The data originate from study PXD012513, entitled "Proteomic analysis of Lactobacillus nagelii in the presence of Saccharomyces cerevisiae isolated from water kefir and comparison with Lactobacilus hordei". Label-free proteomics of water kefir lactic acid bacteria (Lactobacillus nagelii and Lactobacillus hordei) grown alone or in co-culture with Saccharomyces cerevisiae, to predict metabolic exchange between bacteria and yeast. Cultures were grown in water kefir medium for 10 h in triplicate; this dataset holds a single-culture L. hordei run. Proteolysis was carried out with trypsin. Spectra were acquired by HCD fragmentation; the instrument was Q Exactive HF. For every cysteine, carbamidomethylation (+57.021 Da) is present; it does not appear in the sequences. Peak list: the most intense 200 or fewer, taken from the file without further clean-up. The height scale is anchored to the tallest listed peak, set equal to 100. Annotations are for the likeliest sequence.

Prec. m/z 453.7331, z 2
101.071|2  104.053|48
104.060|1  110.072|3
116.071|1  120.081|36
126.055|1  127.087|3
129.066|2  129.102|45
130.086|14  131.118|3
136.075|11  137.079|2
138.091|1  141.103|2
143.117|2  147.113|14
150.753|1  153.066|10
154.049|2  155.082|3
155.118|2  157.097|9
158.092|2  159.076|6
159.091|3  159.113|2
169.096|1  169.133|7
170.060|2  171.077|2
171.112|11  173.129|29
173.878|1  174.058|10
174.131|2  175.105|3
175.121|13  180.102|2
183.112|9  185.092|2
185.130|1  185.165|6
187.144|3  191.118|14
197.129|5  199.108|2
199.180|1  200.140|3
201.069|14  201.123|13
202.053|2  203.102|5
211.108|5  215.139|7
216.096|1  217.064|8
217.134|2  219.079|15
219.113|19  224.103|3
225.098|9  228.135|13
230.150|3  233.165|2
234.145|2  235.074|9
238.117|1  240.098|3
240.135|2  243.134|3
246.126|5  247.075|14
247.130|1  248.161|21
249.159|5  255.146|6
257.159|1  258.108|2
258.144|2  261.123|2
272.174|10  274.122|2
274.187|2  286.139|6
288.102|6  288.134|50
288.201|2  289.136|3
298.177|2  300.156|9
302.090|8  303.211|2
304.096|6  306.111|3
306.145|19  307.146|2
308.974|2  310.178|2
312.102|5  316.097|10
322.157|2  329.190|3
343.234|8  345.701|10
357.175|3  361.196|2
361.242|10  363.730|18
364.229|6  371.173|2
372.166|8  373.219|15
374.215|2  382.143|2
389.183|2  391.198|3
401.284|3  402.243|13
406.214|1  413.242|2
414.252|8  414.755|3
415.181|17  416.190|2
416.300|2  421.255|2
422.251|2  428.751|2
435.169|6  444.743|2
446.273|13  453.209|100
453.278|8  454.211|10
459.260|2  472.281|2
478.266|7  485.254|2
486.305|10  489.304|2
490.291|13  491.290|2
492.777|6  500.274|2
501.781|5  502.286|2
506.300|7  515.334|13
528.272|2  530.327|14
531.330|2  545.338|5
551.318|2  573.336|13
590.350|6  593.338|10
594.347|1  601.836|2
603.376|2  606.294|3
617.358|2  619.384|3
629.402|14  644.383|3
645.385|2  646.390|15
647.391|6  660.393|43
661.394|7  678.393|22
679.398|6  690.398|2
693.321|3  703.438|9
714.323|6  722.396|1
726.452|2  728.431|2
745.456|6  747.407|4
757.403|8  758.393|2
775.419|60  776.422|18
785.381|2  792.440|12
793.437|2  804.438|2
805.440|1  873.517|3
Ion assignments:
147.113: y(1)
248.161: y(2)
361.242: y(3)
490.291: y(4)
603.376: y(5)
660.393: y(6)
775.419: y(7)
247.075: b(2)
304.096: b(3)
129.102: y(1)-H2O
130.086: y(1)-NH3
230.150: y(2)-H2O
343.234: y(3)-H2O
472.281: y(4)-H2O
757.403: y(7)-H2O
758.393: y(7)-NH3
219.079: a(2)
286.139: int(DGL)
300.156: int(GLE)
413.242: int(GLEI)
415.181: int(DGLE)
104.053: immonium M
491.290: y(4) isotope
661.394: y(6) isotope
776.422: y(7) isotope
Candidate: MDGLEITK
Chance of being right: 0.99
PTMs: none; Molecular formula: C38H67N9O14S; Monoisotopic mass: 905.4528 Da; Error: -1.3 ppm; From protein: DNA-binding response regulator (BSQ49_03050, A0A3S6QN20); Residues: 58-65; Order not shown by the fragments: none
Likely also present: GVTVEQVTELRK [z=3] - b(2) 157.097, b(3) 258.144, y(2) 303.211, y(3) 416.300, y(4) 545.338, y(5) 646.390, y(6) 745.456, y(7) 873.517